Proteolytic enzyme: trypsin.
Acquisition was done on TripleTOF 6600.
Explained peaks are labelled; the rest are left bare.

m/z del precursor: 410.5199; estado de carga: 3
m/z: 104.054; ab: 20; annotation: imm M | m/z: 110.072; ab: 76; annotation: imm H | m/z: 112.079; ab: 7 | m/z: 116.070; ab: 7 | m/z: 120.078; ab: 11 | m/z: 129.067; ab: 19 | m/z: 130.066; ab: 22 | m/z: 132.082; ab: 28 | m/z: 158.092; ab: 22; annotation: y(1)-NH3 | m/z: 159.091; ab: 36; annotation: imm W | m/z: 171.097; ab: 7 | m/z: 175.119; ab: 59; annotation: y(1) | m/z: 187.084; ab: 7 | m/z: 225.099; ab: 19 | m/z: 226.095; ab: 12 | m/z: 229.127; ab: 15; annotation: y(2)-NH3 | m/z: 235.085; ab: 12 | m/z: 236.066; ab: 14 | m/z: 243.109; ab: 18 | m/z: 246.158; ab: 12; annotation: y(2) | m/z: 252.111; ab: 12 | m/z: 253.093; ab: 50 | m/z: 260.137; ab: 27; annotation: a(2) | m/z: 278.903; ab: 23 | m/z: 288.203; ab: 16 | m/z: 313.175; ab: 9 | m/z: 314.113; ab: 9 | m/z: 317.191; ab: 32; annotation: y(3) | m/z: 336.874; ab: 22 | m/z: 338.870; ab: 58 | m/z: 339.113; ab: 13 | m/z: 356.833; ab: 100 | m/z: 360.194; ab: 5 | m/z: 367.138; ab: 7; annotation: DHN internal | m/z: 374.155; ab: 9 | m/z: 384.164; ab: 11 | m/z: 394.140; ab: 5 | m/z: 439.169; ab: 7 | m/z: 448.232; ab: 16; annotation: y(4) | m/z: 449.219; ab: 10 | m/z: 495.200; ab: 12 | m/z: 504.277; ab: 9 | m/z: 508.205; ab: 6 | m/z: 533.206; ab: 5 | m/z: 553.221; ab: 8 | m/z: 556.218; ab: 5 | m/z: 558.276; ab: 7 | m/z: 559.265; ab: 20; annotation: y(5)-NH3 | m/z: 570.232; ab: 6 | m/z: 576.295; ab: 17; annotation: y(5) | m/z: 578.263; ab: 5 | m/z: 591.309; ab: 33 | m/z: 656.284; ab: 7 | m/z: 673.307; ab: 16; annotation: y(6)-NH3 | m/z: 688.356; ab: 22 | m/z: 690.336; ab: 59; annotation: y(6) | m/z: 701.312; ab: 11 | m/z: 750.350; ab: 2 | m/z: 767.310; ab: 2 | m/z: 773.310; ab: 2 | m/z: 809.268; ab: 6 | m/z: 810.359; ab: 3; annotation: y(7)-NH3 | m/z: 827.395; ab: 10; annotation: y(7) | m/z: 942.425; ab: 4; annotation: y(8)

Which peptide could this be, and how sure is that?
1. TWDHNQMAAR	99%

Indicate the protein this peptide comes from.
Probable succinyl-CoA:3-ketoacid coenzyme A transferase subunit B (Cgl2389, Q8NN24), residues 2 to 11.

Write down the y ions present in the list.
y1, y2, y3, y4, y5, y6, y7 and y8.

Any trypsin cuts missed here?
No missed sites.